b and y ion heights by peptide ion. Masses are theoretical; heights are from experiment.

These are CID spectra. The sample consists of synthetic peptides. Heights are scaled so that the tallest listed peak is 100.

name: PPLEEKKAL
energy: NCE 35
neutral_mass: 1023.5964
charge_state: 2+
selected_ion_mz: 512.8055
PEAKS
195.113   2 <b2>
203.139   7 <y2>
308.197   3 <b3>
331.234   11 <y3>
359.211   2 <y6++>
411.740   66 <b7++>
415.753   4 <y7++>
437.239   10 <b4>
447.258   100 <b8++>
459.329   9 <y4>
464.279   86 <y8++>
566.282   13 <b5>
588.372   5 <y5>
694.377   34 <b6>
717.414   6 <y6>
822.472   17 <b7>
830.498   7 <y7>
927.551   11 <y8>

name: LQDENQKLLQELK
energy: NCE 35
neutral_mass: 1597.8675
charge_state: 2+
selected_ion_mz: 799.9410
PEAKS
242.150   4 <b2>
260.197   12 <y2>
357.177   21 <b3>
389.239   29 <y3>
428.712   4 <b7++>
436.284   17 <y7++>
485.254   12 <b8++>
486.219   12 <b4>
500.314   17 <y8++>
517.298   29 <y4>
541.796   12 <b9++>
557.335   17 <y9++>
600.262   17 <b5>
605.825   17 <b10++>
621.856   33 <y10++>
630.382   50 <y5>
670.346   54 <b11++>
679.370   67 <y11++>
726.888   42 <b12++>
728.321   29 <b6>
743.466   100 <y6>
856.416   12 <b7>
871.561   29 <y7>
969.500   33 <b8>
999.620   21 <y8>
1082.584   46 <b9>
1113.663   29 <y9>
1210.643   25 <b10>
1242.705   17 <y10>
1339.685   54 <b11>
1357.732   50 <y11>
1452.769   8 <b12>

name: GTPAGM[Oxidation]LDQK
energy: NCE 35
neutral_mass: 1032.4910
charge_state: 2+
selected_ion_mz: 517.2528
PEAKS
159.076   1 <b2>
275.171   3 <y2>
327.166   1 <b4>
390.198   1 <y3>
438.218   100 <y8++>
488.742   2 <y9++>
503.282   1 <y4>
650.318   2 <y5>
707.339   4 <y6>
759.334   2 <b8>
875.429   4 <y8>

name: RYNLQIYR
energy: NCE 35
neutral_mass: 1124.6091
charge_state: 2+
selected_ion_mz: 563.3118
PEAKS
175.119   46 <y1>
274.153   2 <b4++>
320.172   6 <b2>
338.182   16 <y2>
394.724   2 <b6++>
403.730   1 <y6++>
434.215   32 <b3>
451.266   12 <y3>
476.256   4 <b7++>
485.261   4 <y7++>
547.299   35 <b4>
579.325   30 <y4>
675.357   66 <b5>
692.409   20 <y5>
788.441   90 <b6>
806.452   34 <y6>
951.505   100 <b7>
969.515   74 <y7>